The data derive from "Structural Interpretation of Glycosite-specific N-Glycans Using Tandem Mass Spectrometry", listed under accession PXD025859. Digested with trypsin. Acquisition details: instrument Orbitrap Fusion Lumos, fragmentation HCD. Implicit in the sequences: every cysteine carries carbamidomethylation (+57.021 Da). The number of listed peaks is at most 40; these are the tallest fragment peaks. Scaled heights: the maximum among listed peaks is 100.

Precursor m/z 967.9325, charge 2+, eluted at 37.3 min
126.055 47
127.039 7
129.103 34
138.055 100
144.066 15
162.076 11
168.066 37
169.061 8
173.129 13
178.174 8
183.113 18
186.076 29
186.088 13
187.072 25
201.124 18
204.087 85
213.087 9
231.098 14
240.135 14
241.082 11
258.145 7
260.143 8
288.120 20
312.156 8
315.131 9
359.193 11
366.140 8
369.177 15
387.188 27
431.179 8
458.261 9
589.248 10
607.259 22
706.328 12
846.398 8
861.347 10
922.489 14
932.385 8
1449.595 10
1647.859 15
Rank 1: VTEGVTEEEDKEAQGQEG (prob. 0.90)
Monoisotopic mass: 1933.8389 Da | Protein: Neurofilament heavy polypeptide (Nefh, P19246) | Observed mass: 1933.850 Da | Cleavage: one end was not made by the enzyme | Order not shown by the fragments: V1-T2, E3-G4, T6-D10, K11-G18
Peak annotations: 173.13: a2+, 183.11: b2-H2O+, 187.07: y2-H2O+, 201.12: b2+, 240.14: int. GVT-H2O, 258.15: int. GVT, 288.12: int. TEG, 312.16: b3-H2O+, 315.13: y3-H2O+, 359.19: a4+, 369.18: b4-H2O+, 387.19: b4+, 846.40: y8+, 1449.60: y13+